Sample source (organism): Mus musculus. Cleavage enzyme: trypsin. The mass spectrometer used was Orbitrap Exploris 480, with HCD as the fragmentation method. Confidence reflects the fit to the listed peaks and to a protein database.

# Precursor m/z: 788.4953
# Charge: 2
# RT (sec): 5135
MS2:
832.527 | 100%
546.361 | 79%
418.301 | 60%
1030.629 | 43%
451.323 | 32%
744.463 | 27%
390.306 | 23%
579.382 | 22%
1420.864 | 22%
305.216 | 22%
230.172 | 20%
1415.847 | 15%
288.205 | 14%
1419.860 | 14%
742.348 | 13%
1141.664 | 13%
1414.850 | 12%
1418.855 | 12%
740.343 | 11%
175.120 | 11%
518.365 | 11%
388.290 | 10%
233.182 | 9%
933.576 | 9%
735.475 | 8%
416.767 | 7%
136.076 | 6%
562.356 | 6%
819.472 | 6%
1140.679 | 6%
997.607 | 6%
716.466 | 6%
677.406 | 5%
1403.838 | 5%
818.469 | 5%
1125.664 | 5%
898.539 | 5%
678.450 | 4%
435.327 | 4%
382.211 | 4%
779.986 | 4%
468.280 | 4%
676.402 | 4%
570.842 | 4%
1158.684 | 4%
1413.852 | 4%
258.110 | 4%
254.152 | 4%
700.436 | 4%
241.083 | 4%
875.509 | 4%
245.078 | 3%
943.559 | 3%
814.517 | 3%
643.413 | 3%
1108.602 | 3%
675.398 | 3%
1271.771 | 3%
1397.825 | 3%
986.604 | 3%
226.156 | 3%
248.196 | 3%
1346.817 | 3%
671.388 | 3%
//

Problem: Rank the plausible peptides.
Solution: (+304.21)-LQPTPGVQK(+304.21)
How sure: confident

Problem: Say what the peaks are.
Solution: int PGV at 254.152, intact tag at 305.216, int PGVQ at 382.211, a1 at 390.306, y5^2+ at 416.767, b1 at 418.301, y1 at 451.323, a2 at 518.365, b2 at 546.361, y2-17 at 562.356, y8-18^2+ at 570.842, y2 at 579.382, b3 at 643.413, y3 at 678.450, a4 at 716.466, y4 at 735.475, b4 at 744.463, precursor-17^2+ at 779.986, y5 at 832.527, b6 at 898.539, y6 at 933.576, b7 at 997.607, y7 at 1030.629, b8 at 1125.664, y8-18 at 1140.679, y8-17 at 1141.664, y8 at 1158.684

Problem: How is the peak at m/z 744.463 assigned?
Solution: The m/z 744.463 peak is b4, meaning the first 4 residues (LQPT), charge 1+.

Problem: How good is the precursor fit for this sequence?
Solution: Calc. m/z 788.4893, error +7.6 ppm.

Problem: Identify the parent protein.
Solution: Ectopic P granules protein 5 homolog (Epg5, Q80TA9), residues 1652 to 1660.